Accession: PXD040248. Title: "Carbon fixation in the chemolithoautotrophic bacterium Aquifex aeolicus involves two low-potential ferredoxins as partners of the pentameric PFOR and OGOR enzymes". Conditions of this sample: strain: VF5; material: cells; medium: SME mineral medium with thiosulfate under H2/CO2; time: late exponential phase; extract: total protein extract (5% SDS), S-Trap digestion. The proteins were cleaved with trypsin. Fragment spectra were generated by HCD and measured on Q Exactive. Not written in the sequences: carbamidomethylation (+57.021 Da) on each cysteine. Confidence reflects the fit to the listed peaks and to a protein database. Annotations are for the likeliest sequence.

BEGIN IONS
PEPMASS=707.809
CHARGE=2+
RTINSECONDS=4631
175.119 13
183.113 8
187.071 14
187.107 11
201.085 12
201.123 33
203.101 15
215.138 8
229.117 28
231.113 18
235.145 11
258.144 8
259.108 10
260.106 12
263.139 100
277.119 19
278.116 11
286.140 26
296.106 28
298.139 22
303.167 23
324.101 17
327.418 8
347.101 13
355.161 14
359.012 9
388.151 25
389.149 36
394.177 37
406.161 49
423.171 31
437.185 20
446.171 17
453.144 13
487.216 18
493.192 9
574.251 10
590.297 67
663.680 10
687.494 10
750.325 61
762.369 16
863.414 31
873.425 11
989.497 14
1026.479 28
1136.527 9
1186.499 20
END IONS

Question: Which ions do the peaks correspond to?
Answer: 201.12 (a2), 229.12 (b2), 389.15 (b3), 394.18 (y3), 437.19 (int CYL), 453.14 (int ECY), 590.30 (y5), 750.33 (y6), 863.41 (y7), 1026.48 (y8), 1186.50 (y9)

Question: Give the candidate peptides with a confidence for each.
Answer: VECYLCPVSCK [very strong, 99%]

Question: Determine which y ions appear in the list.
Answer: y3, y5, y6, y7, y8 and y9.

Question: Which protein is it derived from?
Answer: Uncharacterized protein (aq_1861, O67713), residues 16 to 26.